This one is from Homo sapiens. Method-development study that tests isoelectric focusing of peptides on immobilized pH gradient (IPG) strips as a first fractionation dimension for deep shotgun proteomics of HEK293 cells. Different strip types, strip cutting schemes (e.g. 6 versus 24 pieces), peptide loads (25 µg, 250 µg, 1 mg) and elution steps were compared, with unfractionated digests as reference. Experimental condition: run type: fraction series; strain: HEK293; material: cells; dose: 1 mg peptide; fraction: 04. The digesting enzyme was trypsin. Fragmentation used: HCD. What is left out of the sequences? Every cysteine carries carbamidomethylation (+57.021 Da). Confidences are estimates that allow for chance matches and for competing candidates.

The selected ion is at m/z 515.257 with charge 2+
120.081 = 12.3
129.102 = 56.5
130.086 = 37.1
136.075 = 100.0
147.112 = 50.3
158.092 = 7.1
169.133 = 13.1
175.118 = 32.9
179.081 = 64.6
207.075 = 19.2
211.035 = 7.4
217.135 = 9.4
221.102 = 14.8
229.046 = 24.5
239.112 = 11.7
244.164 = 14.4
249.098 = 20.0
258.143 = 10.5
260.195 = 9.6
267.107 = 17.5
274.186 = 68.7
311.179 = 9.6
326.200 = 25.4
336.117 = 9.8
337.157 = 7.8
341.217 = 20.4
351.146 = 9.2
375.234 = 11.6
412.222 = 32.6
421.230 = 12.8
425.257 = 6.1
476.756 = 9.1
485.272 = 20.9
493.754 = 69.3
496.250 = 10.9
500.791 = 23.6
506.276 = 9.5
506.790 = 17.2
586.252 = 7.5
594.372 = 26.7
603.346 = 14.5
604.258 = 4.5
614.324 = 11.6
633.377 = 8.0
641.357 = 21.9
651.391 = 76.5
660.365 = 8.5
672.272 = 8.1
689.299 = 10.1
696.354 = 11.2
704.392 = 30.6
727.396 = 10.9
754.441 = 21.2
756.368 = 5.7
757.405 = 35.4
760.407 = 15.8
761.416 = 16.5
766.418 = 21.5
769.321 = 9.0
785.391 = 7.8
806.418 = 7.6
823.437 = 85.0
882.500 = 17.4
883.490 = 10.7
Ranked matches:
#1 [+43.0058]-YGDGPRPPK 99%
PTMs: carbamylation on the N-terminus
Calculated monoisotopic mass: 1028.5039 Da
Bond coverage: 7 of 8
Organism: Homo sapiens
Observed mass: 1028.499 Da
Fragment ions: y1-H2O (129.102), y1-NH3 (130.086), immonium Y (136.075), y1 (147.112), a1 (179.081), b1 (207.075), y2 (244.164), internal-GPR (311.179), y6(2+) (326.200), y3 (341.217), y8(2+) (412.222), y5 (594.372), y6 (651.391), b6-NH3 (672.272), b6 (689.299), y7 (766.418), b7-NH3 (769.321), y8-NH3 (806.418), y8 (823.437)